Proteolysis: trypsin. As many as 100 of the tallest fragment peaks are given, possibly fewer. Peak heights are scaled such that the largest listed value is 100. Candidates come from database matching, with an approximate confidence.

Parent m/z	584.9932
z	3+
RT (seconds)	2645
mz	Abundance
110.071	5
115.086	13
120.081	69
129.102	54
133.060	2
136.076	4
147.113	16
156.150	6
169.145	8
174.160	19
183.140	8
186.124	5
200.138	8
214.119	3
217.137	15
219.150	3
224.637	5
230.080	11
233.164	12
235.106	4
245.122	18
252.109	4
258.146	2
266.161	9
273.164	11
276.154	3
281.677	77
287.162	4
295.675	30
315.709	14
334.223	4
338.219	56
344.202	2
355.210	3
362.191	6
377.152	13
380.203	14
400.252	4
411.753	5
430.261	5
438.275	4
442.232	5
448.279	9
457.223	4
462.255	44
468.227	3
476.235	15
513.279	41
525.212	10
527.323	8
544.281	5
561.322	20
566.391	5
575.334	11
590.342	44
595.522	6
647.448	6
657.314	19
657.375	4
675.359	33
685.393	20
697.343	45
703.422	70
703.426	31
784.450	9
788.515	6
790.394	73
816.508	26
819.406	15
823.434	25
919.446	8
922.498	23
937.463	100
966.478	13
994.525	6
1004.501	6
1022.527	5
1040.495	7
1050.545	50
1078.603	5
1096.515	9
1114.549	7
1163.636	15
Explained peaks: 110.071 imm H, 120.081 imm F, 129.102 y1-H2O+, 147.113 y1+, 186.124 internal-NV-CO, 214.119 internal-NV, 252.109 internal-HN, 266.161 b2+, 287.162 b5-NH3++, 295.675 b5++, 362.191 b3-H2O+, 380.203 b3+, 442.232 internal-DNVI, 462.255 y4+, 561.322 y5+, 590.342 b5+, 703.426 b6+, 788.515 a7+, 790.394 y7+, 816.508 b7+, 919.446 y8-H2O+, 937.463 y8+, 1050.545 y9+, 1078.603 b9+, 1163.636 y10+
Candidates: {"KHNPLILFDNVISDK": "high"}
Modified residues: none | Monoisotopic mass: 1751.9570 Da | Share of listed intensity explained: 45% | Backbone bonds with an ion: 10 of 14 | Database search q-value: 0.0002